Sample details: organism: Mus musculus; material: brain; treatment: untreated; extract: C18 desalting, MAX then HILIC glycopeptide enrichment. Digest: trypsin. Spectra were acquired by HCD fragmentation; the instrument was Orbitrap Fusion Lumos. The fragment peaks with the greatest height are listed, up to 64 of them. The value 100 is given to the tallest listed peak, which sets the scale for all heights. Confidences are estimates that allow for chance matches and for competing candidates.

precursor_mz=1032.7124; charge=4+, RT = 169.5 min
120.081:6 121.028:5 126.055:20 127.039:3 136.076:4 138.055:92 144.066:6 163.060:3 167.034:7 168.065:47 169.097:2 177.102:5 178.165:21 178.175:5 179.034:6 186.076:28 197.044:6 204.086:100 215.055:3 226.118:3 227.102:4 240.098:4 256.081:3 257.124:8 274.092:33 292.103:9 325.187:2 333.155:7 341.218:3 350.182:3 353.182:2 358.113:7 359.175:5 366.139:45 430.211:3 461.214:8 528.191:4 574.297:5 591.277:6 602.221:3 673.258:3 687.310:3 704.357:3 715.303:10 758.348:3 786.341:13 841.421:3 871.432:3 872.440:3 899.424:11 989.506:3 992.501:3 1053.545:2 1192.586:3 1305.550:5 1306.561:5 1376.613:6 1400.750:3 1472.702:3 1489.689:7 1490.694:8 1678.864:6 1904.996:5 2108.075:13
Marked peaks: 136.076 is imm. Y | 138.055 is oxonium HexNAc fragment | 144.066 is oxonium HexNAc fragment | 168.065 is oxonium HexNAc-2H2O | 169.097 is int AP | 186.076 is oxonium HexNAc-H2O | 204.086 is oxonium HexNAc | 359.175 is b3 | 366.139 is oxonium HexHexNAc | 430.211 is b4 | 528.191 is oxonium Hex2HexNAc | 989.506 is y8 | 1376.613 is prec^3 | 1904.996 is Y0 | 2108.075 is Y1
Candidate sequences:
- LMNAPLYLAEWQNITK carrying about 2223 Da of N-glycan of unsettled composition [90%]
Observed mass: 4126.820 Da